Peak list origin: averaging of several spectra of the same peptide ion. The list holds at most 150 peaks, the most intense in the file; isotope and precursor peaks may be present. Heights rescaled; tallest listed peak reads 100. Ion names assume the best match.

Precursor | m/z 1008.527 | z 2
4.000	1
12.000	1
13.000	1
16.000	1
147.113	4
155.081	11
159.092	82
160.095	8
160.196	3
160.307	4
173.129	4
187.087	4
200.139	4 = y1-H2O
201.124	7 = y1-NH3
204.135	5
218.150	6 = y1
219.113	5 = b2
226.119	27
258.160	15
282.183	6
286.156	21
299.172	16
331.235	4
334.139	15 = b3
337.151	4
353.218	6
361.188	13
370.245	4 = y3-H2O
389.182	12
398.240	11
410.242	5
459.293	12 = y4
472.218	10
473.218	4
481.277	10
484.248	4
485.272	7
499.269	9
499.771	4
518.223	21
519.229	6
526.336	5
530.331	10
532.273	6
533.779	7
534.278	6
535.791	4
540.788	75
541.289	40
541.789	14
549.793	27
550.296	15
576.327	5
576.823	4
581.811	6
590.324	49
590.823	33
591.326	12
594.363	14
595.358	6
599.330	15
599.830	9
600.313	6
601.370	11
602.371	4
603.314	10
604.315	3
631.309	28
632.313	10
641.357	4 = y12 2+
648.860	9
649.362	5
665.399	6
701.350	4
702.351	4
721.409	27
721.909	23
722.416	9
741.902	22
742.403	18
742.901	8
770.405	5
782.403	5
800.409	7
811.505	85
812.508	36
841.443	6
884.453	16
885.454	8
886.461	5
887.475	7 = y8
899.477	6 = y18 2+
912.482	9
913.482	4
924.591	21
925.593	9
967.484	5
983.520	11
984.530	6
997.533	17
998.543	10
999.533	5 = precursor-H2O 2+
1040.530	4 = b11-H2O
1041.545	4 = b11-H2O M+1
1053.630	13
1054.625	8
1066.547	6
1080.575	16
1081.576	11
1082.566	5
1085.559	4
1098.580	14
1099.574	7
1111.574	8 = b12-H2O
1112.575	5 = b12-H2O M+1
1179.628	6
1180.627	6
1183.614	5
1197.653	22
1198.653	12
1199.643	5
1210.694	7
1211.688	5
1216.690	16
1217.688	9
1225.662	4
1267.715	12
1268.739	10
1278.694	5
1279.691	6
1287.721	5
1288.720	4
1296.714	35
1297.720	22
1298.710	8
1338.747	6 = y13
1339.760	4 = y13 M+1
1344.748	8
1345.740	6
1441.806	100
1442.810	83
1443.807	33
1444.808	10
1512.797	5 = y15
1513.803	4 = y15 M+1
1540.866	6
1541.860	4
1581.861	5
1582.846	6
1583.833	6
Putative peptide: FADVACAGPLLAAELDALGK(pam)
Assignment confidence: high, 90%
PTMs: propionamide on K20; Formula: C90H146N22O28S; Calculated monoisotopic mass: 2015.0398 Da; Matched intensity: 6%

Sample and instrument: Source organism: Escherichia coli. Frag. method: HCD.